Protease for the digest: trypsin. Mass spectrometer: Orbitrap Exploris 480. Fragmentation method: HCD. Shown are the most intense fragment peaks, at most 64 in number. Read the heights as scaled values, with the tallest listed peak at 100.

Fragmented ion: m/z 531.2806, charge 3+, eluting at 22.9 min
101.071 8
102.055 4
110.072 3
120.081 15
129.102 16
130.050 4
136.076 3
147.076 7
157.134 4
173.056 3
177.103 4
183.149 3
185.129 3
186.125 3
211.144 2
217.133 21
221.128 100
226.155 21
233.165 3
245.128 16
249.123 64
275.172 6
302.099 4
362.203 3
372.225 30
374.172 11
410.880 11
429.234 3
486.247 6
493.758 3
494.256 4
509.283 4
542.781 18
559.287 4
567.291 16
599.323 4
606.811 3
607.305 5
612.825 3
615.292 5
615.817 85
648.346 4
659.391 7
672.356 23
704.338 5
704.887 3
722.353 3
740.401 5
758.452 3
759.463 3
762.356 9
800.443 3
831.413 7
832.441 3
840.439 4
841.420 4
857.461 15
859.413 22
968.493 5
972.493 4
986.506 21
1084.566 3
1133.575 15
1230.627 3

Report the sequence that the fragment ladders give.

Neutral precursor mass: 1590.820 Da, from m/z 531.2806 at charge 3+.

The y ladder begins at 19.018 (water plus a proton) and is read from the C-terminus:
y1 147.076: +128.058 = Q
y2 275.172: +128.096 = K
y3 372.225: +97.053 = P
y 800.443: +428.218 = a gap, not read here
y 857.461: +57.018 = G
y 986.506: +129.045 = E
y 1133.575: +147.069 = F
y 1230.627: +97.052 = P
MH+ exceeds the last y ion by 361.20, corresponding to a gap, not read here

b ions read from the N-terminal end; the starting point is a proton (1.007):
b2 249.123: +248.116 = tentatively F + T, order unknown
b3 362.203: +113.080 = L/I

Partial sequence: {248.116}LPFEG{428.218}PKQ. L stands for leucine or isoleucine, which have the same mass.

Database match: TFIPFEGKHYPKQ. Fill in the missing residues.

The gap of 248.116 is TF, calculated 248.116.
The gap of 428.218 is KHY, calculated 428.217.
Total: 1590.819 Da calculated, 1590.820 Da from the precursor.

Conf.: 98%
Assignments: 147.076 (y1) | 275.172 (y2) | 372.225 (y3) | 800.443 (y6) | 857.461 (y7) | 429.234 (y7++) | 986.506 (y8) | 493.758 (y8++) | 1133.575 (y9) | 567.291 (y9++) | 1230.627 (y10) | 615.817 (y10++) | 410.880 (y10+++) | 249.123 (b2) | 362.203 (b3) | 130.050 (y1-NH3) | 840.439 (y7-NH3) | 968.493 (y8-H2O) | 606.811 (y10-H2O++) | 607.305 (y10-NH3++) | 221.128 (a2) | 183.149 (internal-IP-CO) | 186.125 (internal-GK) | 211.144 (internal-IP) | 217.133 (internal-PF-CO) | 226.155 (internal-PK) | 245.128 (internal-PF) | 374.172 (internal-PFE) | 486.247 (internal-GKHY) | 559.287 (internal-PFEGK) | 101.071 (immonium Q) | 102.055 (immonium E) | 110.072 (immonium H) | 120.081 (immonium F) | 136.076 (immonium Y)